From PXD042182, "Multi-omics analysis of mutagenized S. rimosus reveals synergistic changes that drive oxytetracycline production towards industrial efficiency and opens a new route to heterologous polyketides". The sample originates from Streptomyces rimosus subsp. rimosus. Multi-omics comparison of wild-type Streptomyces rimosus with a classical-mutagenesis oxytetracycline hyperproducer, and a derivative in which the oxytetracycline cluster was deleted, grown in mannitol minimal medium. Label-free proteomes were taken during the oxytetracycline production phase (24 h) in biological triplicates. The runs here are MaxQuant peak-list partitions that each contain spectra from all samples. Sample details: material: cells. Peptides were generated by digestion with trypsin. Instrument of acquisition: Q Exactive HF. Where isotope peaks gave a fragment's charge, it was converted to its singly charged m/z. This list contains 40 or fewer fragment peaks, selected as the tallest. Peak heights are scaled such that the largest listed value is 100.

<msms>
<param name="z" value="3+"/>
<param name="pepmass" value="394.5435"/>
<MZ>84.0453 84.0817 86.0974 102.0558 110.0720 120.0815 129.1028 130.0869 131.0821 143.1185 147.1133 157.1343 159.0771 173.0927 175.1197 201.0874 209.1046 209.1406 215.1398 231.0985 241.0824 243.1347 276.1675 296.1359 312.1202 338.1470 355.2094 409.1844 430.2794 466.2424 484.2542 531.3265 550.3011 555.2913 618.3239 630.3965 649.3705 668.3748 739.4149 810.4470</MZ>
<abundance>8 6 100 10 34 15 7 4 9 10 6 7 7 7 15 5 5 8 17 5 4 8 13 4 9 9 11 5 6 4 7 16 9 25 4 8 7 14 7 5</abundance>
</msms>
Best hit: LEEAALAEHAK - 0.99
PTMs: none
Precursor error: -0.1 ppm
Bond coverage: 8 of 10
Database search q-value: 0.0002
Precursor neutral mass: 1180.609 Da
Peak labels:
mz,ion
84.05,E-H2O immonium
84.08,K-NH3 immonium
86.10,L/I immonium
102.06,E immonium
110.07,H immonium
129.10,y1-H2O
130.09,y1-NH3
147.11,y1
173.09,int EA-CO
201.09,int EA
209.10,int HA
215.14,a2
243.13,b2
338.15,int AEH
355.21,y3
409.18,int AEHA
466.24,y4-H2O
484.25,y4
555.29,y5
668.37,y6
739.41,y7
810.45,y8